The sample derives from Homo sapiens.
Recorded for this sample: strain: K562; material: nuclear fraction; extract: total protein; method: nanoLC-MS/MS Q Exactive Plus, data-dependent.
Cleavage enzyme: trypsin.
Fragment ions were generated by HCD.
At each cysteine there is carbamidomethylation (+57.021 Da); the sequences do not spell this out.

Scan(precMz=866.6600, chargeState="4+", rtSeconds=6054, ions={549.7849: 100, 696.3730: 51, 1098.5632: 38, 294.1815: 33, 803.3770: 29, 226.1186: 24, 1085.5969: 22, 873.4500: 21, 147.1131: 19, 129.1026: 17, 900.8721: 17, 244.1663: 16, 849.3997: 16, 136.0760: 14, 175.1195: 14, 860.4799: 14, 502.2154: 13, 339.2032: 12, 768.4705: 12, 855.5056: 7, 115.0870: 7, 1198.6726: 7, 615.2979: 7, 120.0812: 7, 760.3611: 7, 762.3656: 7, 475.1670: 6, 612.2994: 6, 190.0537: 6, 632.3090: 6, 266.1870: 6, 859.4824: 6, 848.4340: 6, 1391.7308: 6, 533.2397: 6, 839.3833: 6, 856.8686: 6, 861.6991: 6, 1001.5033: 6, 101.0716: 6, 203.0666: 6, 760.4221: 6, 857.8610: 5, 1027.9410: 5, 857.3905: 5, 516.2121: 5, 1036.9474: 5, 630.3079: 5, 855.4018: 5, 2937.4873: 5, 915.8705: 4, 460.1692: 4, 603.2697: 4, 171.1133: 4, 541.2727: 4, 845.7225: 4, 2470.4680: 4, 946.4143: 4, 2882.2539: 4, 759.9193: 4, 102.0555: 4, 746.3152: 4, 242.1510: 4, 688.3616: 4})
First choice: DSSTSYTETKDPSSGQEVATPPVPQLQVCEPK at M+1 (probable)
Calculated monoisotopic mass: 3461.6144 Da
Share of listed intensity explained: 60%
Cleavages seen: 11 of 31
Species: Homo sapiens
Measured neutral mass: 3462.611 Da (M+1 peak)
Stretches of unproven order: D1-S2, S3-E17, V18-T20, P21-V23, C29-E30
Peaks accounted for:
549.78: y9²⁺
696.37: y12²⁺
1098.56: y9
294.18: int PPV
226.12: int PQ
873.45: y7
147.11: y1
129.10: y1-H2O
900.87: b17²⁺
244.17: y2
136.08: imm. Y
339.20: int PQL
760.36: y6
632.31: y5
1391.73: y12
533.24: y4
1001.50: y8
101.07: imm. Q
203.07: b2
1027.94: b20-NH3²⁺
516.21: y4-NH3
460.17: b5-H2O
171.11: int VA
541.27: y9-NH3²⁺
102.06: imm. E
242.15: int QL